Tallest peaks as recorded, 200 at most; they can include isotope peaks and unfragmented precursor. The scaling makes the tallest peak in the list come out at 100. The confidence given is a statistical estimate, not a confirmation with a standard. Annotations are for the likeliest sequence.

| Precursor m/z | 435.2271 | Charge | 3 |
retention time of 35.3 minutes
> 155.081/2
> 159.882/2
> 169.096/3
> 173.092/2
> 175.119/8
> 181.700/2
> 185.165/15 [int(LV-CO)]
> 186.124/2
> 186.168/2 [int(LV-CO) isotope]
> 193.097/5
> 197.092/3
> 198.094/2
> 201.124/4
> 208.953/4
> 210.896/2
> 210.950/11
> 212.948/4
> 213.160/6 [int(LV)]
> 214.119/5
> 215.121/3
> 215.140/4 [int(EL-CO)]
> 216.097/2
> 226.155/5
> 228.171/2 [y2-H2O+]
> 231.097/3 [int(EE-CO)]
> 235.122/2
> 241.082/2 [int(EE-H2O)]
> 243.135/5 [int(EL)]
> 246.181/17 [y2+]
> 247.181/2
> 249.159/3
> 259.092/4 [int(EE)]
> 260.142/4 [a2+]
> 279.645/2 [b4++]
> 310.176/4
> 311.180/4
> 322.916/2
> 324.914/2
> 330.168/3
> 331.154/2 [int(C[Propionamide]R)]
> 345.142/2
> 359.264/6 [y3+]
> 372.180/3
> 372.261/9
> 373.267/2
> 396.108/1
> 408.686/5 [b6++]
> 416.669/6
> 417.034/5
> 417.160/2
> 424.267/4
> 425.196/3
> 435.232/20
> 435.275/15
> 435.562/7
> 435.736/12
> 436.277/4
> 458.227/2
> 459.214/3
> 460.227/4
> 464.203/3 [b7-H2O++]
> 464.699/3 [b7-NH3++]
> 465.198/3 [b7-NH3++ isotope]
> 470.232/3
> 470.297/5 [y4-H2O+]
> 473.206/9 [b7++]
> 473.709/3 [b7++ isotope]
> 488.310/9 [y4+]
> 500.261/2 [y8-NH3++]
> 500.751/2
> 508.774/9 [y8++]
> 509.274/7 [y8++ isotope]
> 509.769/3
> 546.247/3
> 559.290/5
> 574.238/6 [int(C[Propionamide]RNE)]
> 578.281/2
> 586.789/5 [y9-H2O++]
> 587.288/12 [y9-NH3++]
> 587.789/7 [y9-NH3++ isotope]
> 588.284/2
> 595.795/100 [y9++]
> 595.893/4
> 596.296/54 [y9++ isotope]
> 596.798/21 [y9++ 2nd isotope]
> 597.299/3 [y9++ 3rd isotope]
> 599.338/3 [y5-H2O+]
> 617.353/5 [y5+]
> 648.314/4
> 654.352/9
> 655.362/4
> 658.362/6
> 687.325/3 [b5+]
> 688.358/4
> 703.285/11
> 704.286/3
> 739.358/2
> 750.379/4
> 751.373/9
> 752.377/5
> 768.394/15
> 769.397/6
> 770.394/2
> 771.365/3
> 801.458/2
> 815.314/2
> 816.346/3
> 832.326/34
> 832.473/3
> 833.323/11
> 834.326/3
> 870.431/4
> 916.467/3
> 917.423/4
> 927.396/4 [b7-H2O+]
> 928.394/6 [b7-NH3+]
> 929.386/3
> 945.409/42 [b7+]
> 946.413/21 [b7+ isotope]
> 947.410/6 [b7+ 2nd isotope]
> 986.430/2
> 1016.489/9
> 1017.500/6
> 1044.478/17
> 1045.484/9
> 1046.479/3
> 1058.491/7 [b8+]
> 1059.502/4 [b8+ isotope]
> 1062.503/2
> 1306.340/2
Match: IC[Propionamide]RNEEELVK [90%]
Mods: propionamide on C2; Calculated mass: 1302.6602 Da; Precursor error: -0.5 ppm; Share of listed intensity explained: 51%; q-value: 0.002; Protein match: Pyruvate carboxylase n-terminal domain (pycB, O67483); Measured neutral mass: 1302.659 Da

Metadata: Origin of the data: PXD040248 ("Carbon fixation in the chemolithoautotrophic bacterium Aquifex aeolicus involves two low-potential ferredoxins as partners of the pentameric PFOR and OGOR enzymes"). The sample originates from Aquifex aeolicus. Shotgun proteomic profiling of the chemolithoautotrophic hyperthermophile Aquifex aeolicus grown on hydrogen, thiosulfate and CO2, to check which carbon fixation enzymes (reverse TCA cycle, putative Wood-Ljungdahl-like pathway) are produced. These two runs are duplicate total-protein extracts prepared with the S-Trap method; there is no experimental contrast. Peptides were generated by digestion with trypsin. The spectra come from Q Exactive, and fragmentation was by HCD.